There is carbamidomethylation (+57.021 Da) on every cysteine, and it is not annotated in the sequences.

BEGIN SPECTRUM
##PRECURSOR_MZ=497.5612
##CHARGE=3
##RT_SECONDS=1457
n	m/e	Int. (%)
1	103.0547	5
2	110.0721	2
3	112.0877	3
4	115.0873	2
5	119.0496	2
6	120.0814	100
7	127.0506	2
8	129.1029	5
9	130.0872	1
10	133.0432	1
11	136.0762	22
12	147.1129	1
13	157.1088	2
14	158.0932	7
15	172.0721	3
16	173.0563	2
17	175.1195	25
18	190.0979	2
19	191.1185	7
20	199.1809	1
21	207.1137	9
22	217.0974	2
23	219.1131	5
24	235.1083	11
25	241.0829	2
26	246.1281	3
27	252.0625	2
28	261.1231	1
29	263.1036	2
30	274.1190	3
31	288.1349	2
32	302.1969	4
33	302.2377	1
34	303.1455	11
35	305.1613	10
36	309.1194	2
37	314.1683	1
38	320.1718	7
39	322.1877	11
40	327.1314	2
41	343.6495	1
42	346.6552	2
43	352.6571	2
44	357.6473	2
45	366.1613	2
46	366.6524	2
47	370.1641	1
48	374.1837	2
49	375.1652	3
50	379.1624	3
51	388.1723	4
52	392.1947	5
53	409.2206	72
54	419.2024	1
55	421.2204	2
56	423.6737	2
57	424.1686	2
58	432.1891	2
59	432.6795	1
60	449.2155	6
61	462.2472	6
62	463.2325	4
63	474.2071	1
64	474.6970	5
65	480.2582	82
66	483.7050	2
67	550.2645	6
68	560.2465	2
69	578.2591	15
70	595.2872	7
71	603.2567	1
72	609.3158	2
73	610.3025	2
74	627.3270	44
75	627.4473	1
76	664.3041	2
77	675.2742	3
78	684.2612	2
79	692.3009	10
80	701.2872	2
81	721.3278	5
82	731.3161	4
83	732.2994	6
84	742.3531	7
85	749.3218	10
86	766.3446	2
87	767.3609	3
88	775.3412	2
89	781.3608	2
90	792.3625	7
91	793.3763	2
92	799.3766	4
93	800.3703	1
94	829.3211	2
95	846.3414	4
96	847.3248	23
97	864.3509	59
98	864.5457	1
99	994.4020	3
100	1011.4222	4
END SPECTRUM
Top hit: YREENGDFASFR
Match probability: 99%
Share of listed intensity explained: 86%; Bond coverage: 11 of 11; Observed mass: 1489.662 Da; Order not fixed by the main ion series: none
Assignments: 112.0877 imm. R-17; 120.0814 imm. F; 136.0762 imm. Y; 157.1088 y(1)-18; 158.0932 y(1)-17; 172.0721 internal NG; 173.0563 internal GD; 175.1195 y(1); 191.1185 internal FA-28; 207.1137 internal SF-28; 217.0974 internal SF-18; 219.1131 internal FA; 235.1083 internal SF; 263.1036 internal DF; 303.1455 b(2)-17; 305.1613 y(2)-17; 314.1683 y(5)(2+); 320.1718 b(2); 322.1877 y(2); 346.6552 b(5)(2+); 366.1613 b(6)-18(2+); 366.6524 b(6)-17(2+); 375.1652 b(6)(2+); 392.1947 y(3)-17; 409.2206 y(3); 421.2204 a(3); 423.6737 b(7)-18(2+); 424.1686 b(7)-17(2+); 432.1891 b(3)-17; 432.6795 b(7)(2+); 449.2155 b(3); 462.2472 y(4)-18; 463.2325 y(4)-17; 480.2582 y(4); 550.2645 a(4); 560.2465 b(4)-18; 578.2591 b(4); 609.3158 y(5)-18; 610.3025 y(5)-17; 627.3270 y(5); 664.3041 y(11)(2+); 675.2742 b(5)-17; 692.3009 b(5); 721.3278 a(6); 731.3161 b(6)-18; 732.2994 b(6)-17; 742.3531 y(6); 749.3218 b(6); 781.3608 y(7)-18; 799.3766 y(7); 846.3414 b(7)-18; 847.3248 b(7)-17; 864.3509 b(7); 994.4020 b(8)-17; 1011.4222 b(8)

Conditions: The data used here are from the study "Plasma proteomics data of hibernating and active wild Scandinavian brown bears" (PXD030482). Derived from Ursus arctos arctos. Experimental condition: material: blood plasma (EDTA); extract: 50K MWCO filter permeate. Cleavage enzyme: trypsin. Which instrument and fragmentation? Q Exactive HF and HCD.